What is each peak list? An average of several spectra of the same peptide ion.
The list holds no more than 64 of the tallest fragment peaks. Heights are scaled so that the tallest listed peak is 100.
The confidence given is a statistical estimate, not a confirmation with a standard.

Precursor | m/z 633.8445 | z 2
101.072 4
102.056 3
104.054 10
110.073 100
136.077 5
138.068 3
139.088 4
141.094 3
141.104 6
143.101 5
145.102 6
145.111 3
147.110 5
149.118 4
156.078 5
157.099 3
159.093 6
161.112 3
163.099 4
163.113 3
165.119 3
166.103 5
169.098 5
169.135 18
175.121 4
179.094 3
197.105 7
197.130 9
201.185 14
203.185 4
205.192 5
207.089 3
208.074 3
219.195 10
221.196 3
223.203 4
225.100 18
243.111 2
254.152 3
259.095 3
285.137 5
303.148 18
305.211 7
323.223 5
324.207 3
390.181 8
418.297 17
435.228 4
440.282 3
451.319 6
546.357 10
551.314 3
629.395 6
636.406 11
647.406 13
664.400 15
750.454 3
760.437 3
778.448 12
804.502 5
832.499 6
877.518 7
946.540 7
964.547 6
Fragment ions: 303.148 is y2 | 390.181 is y3 | 418.297 is b1 | 546.357 is b2 | 647.406 is b3 | 778.448 is b4 | 877.518 is b5 | 964.547 is b6 | 551.314 is b7²⁺ | 285.137 is y2-H2O | 629.395 is b3-H2O | 760.437 is b4-H2O | 946.540 is b6-H2O | 750.454 is a4 | 197.105 is int(SH-CO) | 207.089 is int(SH-H2O) | 225.100 is int(SH) | 101.072 is imm Q | 104.054 is imm M | 110.073 is imm H | 305.211 is tag ion
Candidate: (+304.21)-LQTMVSHF (99%)
Molecular formula: C50[13C]7H91N14[15N]O15S
Calculated mass: 1265.6745 Da
Backbone bonds with an ion: 7 of 7
Source protein: Universal stress protein UP12 (uspG, P39177)
Residues whose order the peaks leave open: none

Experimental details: The sample derives from Escherichia coli. The method of fragmentation was HCD.